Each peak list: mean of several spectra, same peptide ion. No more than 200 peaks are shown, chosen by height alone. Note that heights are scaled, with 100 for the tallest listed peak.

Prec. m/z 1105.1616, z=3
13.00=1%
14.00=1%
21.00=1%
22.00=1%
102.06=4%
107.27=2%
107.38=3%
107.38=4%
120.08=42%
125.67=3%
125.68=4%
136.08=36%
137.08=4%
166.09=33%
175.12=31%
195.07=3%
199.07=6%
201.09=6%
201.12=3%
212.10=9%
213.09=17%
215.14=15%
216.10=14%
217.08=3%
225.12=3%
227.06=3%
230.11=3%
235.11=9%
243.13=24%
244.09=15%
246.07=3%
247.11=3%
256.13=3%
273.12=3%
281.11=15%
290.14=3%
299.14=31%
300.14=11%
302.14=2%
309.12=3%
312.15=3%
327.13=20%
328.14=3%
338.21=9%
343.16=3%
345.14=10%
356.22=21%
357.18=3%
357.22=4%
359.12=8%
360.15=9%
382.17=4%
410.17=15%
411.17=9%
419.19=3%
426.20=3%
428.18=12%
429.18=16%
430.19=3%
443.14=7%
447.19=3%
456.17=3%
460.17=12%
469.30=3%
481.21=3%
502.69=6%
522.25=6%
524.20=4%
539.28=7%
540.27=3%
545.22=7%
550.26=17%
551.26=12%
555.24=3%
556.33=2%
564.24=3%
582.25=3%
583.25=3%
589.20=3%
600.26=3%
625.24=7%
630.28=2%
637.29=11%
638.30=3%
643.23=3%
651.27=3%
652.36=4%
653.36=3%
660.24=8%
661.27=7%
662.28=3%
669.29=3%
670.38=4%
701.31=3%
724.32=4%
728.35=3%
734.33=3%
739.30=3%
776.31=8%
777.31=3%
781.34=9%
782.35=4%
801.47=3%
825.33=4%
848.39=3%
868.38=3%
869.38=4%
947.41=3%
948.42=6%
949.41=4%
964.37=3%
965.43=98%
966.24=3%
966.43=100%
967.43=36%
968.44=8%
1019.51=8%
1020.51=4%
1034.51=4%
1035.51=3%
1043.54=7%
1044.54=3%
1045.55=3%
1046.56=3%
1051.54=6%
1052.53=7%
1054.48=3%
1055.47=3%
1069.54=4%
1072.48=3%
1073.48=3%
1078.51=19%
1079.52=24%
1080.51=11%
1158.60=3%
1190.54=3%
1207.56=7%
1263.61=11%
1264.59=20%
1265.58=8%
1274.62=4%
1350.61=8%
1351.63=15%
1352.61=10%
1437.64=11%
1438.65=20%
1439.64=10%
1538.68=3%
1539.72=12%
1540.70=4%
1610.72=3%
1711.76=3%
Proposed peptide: YLNESTHEM[+15.9949]RYYTATSSGQLPSGSSPYDR
Confidence: good, 90%
PTMs: oxidation on M9; Chemical formula: C141H209N39O52S; Theoretical neutral mass: 3312.4629 Da; Matched intensity: 38%; Bond coverage: 9 of 28
Peaks accounted for: 175.12 -> y1 | 290.14 -> y2 | 550.26 -> y4 | 637.29 -> y5 | 724.32 -> y6 | 781.34 -> y7 | 868.38 -> y8 | 965.43 -> y9 | 1078.51 -> y10 | 273.12 -> y2-NH3 | 382.17 -> y7-H2O++ | 1711.76 -> b14-CH4SO | 357.18 -> internal LNE | 360.15 -> internal SSGQ | 410.17 -> internal YYT-H2O | 428.18 -> internal YYT | 102.06 -> E immonium | 136.08 -> Y immonium | 137.08 -> Y immonium isotope | 411.17 -> internal YYT-H2O isotope | 551.26 -> y4 isotope | 638.30 -> y5 isotope | 782.35 -> y7 isotope | 966.43 -> y9 isotope | 967.43 -> y9 2nd isotope | 968.44 -> y9 3rd isotope | 1079.52 -> y10 isotope | 1080.51 -> y10 2nd isotope

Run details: The sample derives from Escherichia coli. The method of fragmentation was HCD.